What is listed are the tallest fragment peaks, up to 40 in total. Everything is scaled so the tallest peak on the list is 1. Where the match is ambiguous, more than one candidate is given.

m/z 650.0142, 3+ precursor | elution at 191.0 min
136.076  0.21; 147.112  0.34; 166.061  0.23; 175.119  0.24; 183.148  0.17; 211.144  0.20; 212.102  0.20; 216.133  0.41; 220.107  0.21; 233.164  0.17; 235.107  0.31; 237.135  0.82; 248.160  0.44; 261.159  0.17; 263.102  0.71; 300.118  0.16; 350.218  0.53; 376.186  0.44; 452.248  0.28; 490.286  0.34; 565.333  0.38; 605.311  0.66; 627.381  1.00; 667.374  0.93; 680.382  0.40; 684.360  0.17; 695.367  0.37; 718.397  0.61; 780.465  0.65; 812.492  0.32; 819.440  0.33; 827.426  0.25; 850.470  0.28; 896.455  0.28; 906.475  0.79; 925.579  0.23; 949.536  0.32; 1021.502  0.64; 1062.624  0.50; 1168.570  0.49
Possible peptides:
  SKPGSPLLFDSTLDLETK | very strong, 99%
Mods: none; Chemical formula: C87H142N20O30; Monoisotopic mass: 1947.0201 Da; Protein match: Transcription termination factor 2 (TTF2, Q9UNY4); Protein positions: 364-381; Organism: Homo sapiens; Neutral mass: 1947.021 Da
Peak annotations:
147.112	y(1)
183.148	int(PL-CO)
211.144	int(PL)
216.133	b(2)
233.164	int(LF-CO)
235.107	int(FD-CO)
237.135	y(4)-NH3 2+
248.160	y(2)
261.159	int(LF)
263.102	int(FD)
376.186	int(LFD)
452.248	int(PGSPL)
490.286	y(4)
565.333	int(PGSPLL)
605.311	y(5)
667.374	b(7)
718.397	y(6)
780.465	b(8)
819.440	y(7)
906.475	y(8)
1021.502	y(9)
1168.570	y(10)

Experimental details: Sample species: Homo sapiens. The sample: strain: K562; treatment: none (nuclear proteome); extract: nuclear extract, FASP digest; method: label-free, SAX fractionation; fraction: SAX pH 8. Fragmentation technique: HCD.